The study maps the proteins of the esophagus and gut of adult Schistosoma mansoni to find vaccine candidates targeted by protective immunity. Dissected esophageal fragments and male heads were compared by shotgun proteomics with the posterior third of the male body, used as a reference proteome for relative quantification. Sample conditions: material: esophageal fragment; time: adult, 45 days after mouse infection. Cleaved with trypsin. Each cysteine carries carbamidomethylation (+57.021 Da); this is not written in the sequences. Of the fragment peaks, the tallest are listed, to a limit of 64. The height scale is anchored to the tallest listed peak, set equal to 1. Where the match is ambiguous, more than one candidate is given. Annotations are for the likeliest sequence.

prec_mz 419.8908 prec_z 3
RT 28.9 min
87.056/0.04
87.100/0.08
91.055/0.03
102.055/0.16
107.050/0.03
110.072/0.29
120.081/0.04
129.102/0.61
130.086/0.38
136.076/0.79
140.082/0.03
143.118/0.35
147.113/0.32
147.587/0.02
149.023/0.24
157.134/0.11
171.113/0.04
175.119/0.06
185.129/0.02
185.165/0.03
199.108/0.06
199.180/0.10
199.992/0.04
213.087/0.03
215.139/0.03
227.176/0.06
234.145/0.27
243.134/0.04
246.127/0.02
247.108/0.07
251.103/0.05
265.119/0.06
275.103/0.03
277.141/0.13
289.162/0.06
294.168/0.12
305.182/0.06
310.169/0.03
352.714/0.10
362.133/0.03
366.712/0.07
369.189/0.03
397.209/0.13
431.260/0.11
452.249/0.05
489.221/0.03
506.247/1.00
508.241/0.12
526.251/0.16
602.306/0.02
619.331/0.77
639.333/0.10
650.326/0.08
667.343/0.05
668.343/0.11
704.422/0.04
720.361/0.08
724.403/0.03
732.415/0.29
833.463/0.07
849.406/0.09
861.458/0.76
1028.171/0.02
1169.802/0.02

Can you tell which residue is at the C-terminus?
The residue is lysine (K).

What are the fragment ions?
147.113 y1 +K, 234.145 y2 +S, 397.209 y3 +Y, 199.108 y3^2, 526.251 y4 +E, 639.333 y5 +I, 294.168 b2 +HR, 147.587 b2^2, 506.247 b4 +PD, 619.331 b5 +L, 310.169 b5^2, 732.415 b6 +I, 366.712 b6^2, 861.458 b7 +E, 129.102 y1-18, 130.086 y1-17, 508.241 y4-18, 277.141 b2-17, 489.221 b4-17, 602.306 b5-17, 704.422 a6, 833.463 a7, 199.180 internal LI-28, 213.087 internal PD, 215.139 internal IE-28, 227.176 internal LI, 243.134 internal IE, 251.103 internal YS, 369.189 internal RPD, 102.055 E immonium, 110.072 H immonium, 136.076 Y immonium

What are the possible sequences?
HRPDLIEYSK - 0.99

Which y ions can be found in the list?
y1, y2, y3, y4 and y5.